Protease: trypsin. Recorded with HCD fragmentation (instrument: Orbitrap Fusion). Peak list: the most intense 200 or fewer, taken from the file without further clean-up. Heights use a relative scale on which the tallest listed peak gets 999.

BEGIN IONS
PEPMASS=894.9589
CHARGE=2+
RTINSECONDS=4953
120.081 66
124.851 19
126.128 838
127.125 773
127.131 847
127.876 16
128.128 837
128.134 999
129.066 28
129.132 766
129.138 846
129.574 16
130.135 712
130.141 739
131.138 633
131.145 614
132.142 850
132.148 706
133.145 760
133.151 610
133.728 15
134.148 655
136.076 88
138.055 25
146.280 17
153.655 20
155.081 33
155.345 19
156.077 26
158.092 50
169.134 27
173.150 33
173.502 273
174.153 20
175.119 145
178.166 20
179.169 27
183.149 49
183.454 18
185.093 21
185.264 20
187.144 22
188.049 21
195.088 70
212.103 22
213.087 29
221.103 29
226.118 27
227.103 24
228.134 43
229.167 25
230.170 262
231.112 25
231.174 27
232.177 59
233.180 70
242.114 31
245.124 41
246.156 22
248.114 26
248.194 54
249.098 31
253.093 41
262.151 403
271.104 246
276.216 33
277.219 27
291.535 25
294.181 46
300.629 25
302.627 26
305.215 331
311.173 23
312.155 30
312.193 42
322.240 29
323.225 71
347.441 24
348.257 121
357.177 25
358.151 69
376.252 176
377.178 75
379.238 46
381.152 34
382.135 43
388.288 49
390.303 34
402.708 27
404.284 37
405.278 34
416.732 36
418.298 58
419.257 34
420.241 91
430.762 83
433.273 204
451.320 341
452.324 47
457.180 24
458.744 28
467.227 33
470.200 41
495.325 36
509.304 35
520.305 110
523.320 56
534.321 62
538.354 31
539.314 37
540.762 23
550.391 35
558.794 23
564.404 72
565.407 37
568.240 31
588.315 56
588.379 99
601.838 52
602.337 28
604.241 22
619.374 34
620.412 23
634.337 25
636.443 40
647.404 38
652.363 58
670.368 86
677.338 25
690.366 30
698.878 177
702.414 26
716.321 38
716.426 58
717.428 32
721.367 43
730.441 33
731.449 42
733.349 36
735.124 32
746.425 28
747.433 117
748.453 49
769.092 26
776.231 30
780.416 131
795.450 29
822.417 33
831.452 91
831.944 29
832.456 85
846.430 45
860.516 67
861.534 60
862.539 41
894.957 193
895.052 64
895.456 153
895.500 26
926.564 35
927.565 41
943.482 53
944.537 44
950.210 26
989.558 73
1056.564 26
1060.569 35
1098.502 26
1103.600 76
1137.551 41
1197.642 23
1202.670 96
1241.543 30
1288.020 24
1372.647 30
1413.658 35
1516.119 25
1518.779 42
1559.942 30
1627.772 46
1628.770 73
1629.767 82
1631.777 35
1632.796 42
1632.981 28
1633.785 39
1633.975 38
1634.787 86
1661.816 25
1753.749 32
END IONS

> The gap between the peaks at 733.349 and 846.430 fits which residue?
A residue mass of 113.084, that of leucine or isoleucine (L/I), matches the observed gap of 113.081.

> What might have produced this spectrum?
(+304.21)-AFEQYLNLEDSR (confidence 99%)

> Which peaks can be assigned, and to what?
128.134 = tag reporter, 132.142 = tag reporter, 127.131 = tag reporter, 129.138 = tag reporter, 126.128 = tag reporter, 128.128 = tag reporter, 127.125 = tag reporter, 129.132 = tag reporter, 133.145 = tag reporter, 130.141 = tag reporter, 130.135 = tag reporter, 132.148 = tag reporter, 134.148 = tag reporter, 131.138 = tag reporter, 131.145 = tag reporter, 133.151 = tag reporter, 262.151 = y2, 305.215 = tag ion, 894.957 = precursor^2, 376.252 = b1, 895.456 = precursor^2+i, 175.119 = y1, 780.416 = b4, 348.257 = a1, 136.076 = imm(Y), 377.178 = y3, 120.081 = imm(F), 652.363 = b3, 523.320 = b2, 943.482 = b5, 158.092 = y1-NH3, 846.430 = y7, 1137.551 = y9, 245.124 = y2-NH3, 716.321 = y6-NH3, 495.325 = a2, 733.349 = y6, 1413.658 = y11, 568.240 = int FEQY, 1056.564 = b6, 357.177 = int NLE
Likely co-fragmented peptide: (+304.21)-QTLTIYQALK(+304.21) [z=2] - 451.320 = y1, 534.321 = b2, 564.404 = y2, 647.404 = b3, 748.453 = b4, 861.534 = b5, 926.564 = y5